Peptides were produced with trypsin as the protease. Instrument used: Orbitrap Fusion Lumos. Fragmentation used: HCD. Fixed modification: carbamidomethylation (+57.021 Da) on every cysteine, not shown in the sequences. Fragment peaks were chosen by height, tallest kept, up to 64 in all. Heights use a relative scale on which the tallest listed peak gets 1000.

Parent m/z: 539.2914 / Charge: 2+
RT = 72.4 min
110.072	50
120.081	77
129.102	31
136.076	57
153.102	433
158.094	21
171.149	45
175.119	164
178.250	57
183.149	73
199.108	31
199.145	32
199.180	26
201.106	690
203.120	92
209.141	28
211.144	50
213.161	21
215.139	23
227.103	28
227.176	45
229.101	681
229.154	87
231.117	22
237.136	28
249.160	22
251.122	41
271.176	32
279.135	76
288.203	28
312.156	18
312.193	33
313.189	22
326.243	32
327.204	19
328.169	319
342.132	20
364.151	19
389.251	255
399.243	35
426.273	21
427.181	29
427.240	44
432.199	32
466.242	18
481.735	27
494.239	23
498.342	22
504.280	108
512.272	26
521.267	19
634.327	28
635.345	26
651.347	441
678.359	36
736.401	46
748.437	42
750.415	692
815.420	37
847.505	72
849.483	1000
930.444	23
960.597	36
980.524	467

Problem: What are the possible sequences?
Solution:
* PMVVFDTLR - almost certain

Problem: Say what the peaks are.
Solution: y1 = 175.12, y2 = 288.20, y3 = 389.25, y4 = 504.28, y5 = 651.35, y6 = 750.42, y7 = 849.48, y8 = 980.52, b2 = 229.10, b3 = 328.17, b4 = 427.24, y1-17 = 158.09, y2-17 = 271.18, a2 = 201.11, a4 = 399.24, VV-28 internal = 171.15, VV internal = 199.15, MV-28 internal = 203.12, TL internal = 215.14, MV internal = 231.12, FDT internal = 364.15, imm(F) = 120.08

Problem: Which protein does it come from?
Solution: Cysteine--tRNA ligase (cysS, Q2RFM3), residues 42 to 50 (not unique: other genes encoding it, 1).

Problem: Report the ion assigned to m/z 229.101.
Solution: The annotation at m/z 229.101 is b2, which stands for the first 2 residues (PM), charge 1+.

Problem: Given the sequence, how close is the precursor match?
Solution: Calculated m/z 539.2917 implies an error of -0.6 ppm.